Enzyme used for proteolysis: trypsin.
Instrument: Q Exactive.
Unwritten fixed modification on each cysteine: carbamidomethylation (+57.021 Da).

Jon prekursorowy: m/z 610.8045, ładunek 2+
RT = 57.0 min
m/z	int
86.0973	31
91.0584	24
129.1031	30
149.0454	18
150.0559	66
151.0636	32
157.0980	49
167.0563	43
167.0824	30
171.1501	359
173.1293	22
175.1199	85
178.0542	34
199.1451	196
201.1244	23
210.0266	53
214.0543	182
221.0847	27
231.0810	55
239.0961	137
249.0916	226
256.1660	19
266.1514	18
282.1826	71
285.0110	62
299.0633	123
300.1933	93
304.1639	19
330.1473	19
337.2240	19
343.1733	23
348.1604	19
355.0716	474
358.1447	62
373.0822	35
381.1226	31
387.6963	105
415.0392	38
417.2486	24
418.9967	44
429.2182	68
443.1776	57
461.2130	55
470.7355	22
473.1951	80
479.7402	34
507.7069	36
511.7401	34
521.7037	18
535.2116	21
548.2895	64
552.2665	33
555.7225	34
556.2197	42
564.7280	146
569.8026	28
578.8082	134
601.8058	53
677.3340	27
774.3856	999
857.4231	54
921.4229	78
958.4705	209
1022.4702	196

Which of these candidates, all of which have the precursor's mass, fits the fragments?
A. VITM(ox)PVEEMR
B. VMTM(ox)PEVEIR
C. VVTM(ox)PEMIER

The answer is VVTM(ox)PEMIER, option C. How many b and y ions does each candidate match? 1 for A, 2 for B and 13 for C.

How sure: high, 99%
Peak labels: 86.0973 Imm-L/I; 171.1501 a2; 173.1293 VT-CO internal; 175.1199 y1; 199.1451 b2; 201.1244 VT internal; 231.0810 TM(ox)-H2O internal; 249.0916 TM(ox) internal; 282.1826 b3-H2O; 300.1933 b3; 304.1639 y2; 330.1473 VTM(ox)-H2O internal; 348.1604 VTM(ox) internal; 358.1447 PEM internal; 387.6963 y6^2; 417.2486 y3; 429.2182 b4-H2O; 461.2130 y7^2; 479.7402 y8-CH4SO^2; 511.7401 y8^2; 548.2895 y4; 552.2665 y9-H2O^2; 578.8082 precursor-CH4SO^2; 601.8058 precursor-H2O^2; 677.3340 y5; 774.3856 y6; 857.4231 y7-CH4SO; 921.4229 y7; 958.4705 y8-CH4SO; 1022.4702 y8